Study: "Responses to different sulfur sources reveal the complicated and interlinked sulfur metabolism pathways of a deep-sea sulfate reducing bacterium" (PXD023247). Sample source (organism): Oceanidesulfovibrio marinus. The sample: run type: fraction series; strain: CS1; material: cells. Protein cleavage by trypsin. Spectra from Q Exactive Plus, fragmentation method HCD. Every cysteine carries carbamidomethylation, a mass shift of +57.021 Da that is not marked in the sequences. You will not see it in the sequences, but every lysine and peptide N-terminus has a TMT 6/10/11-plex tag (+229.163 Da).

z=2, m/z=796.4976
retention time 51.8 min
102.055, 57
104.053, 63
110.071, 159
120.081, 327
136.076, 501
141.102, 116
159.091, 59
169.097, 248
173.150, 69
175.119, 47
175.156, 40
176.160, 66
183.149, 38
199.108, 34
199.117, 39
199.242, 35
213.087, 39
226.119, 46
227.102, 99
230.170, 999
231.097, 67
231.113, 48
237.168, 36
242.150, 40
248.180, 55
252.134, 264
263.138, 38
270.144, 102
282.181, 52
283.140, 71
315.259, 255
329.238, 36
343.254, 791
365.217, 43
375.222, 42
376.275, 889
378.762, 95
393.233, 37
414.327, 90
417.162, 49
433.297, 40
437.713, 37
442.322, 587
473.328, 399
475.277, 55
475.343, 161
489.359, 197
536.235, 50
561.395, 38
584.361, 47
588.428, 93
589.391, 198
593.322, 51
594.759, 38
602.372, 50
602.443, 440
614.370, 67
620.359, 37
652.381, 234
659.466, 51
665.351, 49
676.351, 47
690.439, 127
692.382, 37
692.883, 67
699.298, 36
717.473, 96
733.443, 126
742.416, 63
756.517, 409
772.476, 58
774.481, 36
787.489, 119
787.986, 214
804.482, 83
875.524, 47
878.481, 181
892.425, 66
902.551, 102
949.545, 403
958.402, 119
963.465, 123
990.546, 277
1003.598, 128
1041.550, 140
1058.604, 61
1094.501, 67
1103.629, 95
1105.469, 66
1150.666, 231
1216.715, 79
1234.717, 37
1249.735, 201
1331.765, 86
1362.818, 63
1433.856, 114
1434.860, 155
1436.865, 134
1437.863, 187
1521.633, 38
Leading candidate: LVFTNADLLK (99%)
Explained intensity: 48% | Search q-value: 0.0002 | Organism: Oceanidesulfovibrio marinus | Observed mass: 1590.981 Da | Order not shown by the fragments: none
Fragment matches:
376.275 y1
489.359 y2
602.443 y3
717.473 y4
902.551 y6
1003.598 y7
1150.666 y8
1249.735 y9
343.254 b1
442.322 b2
589.391 b3
690.439 b4
804.482 b5
875.524 b6
990.546 b7
1103.629 b8
1216.715 b9
315.259 a1
414.327 a2
561.395 a3
787.489 precursor-H2O²⁺
787.986 precursor-NH3²⁺
120.081 imm. F
230.170 cleaved tag
Further peaks fit a co-eluting peptide: TDM(+15.99)SDYFTEADIPALVK, 3+, precursor 797.41. Ions: y2 475.343, y3 588.428, y4 659.466, y5 756.517, b6 958.402, b7 1105.469, b11 1521.633